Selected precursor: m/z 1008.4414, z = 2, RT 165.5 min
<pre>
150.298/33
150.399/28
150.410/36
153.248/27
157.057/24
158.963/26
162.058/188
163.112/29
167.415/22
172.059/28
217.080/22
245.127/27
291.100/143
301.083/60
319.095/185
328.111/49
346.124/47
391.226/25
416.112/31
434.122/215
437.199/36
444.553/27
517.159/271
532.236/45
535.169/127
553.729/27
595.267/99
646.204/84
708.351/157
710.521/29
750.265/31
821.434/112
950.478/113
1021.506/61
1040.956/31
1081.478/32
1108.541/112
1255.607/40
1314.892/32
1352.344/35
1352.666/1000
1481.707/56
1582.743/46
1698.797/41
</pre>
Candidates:
1. (+42.01)-M(+15.99)EDTEPFSAELLSAMMR (probable, 85%)
Modified residues: acetylation on the N-terminus and oxidation on M1 | Calculated mass: 2014.8686 Da | Mass error: -0.2 ppm | Matched intensity: 86% | Cleavages seen: 12 of 16 | Protein match: Guanine nucleotide-binding protein G(o) subunit alpha (Gnao1, P18872) | Position in protein: 114-130 | Species: Mus musculus | Observed mass: 2014.868 Da
Annotation:
437.199 y3
595.267 y5
708.351 y6
821.434 y7
950.478 y8
1021.506 y9
1108.541 y10
1255.607 y11
1352.666 y12
1481.707 y13
1582.743 y14
319.095 b2
434.122 b3
535.169 b4
301.083 b2-H2O
416.112 b3-H2O
517.159 b4-H2O
646.204 b5-H2O
162.058 a1
291.100 a2
217.080 int DT
245.127 int PF
328.111 int EDT-H2O
346.124 int EDT
532.236 int PFSAE

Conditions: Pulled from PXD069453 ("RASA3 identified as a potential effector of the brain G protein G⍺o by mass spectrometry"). This one is from Mus musculus. Sample conditions: material: whole brain lysate immunoprecipitate; treatment: anti-Gαo IP, GTPγS; dose: 100 µM nucleotide; extract: gel plug in-gel tryptic digest. The protein sample was treated with trypsin for digestion. The fragmentation method was HCD, and the measurements were made on Q Exactive Plus.